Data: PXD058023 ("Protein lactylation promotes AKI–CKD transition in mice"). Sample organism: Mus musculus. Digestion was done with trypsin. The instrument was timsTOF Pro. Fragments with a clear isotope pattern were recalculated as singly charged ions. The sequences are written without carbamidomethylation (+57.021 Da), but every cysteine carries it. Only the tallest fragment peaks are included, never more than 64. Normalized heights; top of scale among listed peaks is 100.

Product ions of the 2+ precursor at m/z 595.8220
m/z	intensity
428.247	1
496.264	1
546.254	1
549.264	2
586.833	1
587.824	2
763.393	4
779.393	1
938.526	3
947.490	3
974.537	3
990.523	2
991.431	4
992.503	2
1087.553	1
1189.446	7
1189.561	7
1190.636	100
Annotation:
549.26 → y5
763.39 → y6
990.52 → y8
428.25 → b4
1190.64 → precursor
Potential peptides: {"VTNIK[+86.0368]DGTTR": 0.40, "none of these": 0.60}